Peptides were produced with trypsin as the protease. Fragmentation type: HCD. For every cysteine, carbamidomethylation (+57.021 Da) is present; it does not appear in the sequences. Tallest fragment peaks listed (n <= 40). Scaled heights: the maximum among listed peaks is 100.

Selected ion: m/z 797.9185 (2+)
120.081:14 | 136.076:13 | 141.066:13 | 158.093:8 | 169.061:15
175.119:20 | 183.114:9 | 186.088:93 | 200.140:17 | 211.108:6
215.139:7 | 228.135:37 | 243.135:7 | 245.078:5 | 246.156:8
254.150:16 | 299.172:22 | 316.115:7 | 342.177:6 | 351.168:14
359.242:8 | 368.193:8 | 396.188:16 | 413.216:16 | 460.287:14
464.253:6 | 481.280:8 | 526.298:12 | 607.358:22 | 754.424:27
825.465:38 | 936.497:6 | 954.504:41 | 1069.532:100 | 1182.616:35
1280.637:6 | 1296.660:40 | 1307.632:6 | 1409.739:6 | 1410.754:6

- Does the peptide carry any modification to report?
  No, none to report.

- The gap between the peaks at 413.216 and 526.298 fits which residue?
  They sit 113.082 apart, and that matches leucine or isoleucine (L/I) (residue mass 113.084).

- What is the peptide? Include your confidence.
    ANLNIDEAFFTLAR (0.99)

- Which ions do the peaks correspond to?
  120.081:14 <imm F> | 136.076:13 <unknown> | 141.066:13 <unknown> | 158.093:8 <a2> | 169.061:15 <b2-NH3>
175.119:20 <y1> | 183.114:9 <unknown> | 186.088:93 <b2> | 200.140:17 <internal NL-CO> | 211.108:6 <unknown>
215.139:7 <internal TL> | 228.135:37 <internal NL> | 243.135:7 <unknown> | 245.078:5 <internal DE> | 246.156:8 <y2>
254.150:16 <unknown> | 299.172:22 <b3> | 316.115:7 <internal DEA> | 342.177:6 <internal NLN> | 351.168:14 <unknown>
359.242:8 <y3> | 368.193:8 <unknown> | 396.188:16 <b4-NH3> | 413.216:16 <b4> | 460.287:14 <y4>
464.253:6 <unknown> | 481.280:8 <unknown> | 526.298:12 <b5> | 607.358:22 <y5> | 754.424:27 <y6>
825.465:38 <y7> | 936.497:6 <y8-H2O> | 954.504:41 <y8> | 1069.532:100 <y9> | 1182.616:35 <y10>
1280.637:6 <unknown> | 1296.660:40 <y11> | 1307.632:6 <unknown> | 1409.739:6 <y12> | 1410.754:6 <y12 M+1>

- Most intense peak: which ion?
  That peak, m/z 1069.532, is y9: the last 9 residues (DEAFFTLAR), charge 1+.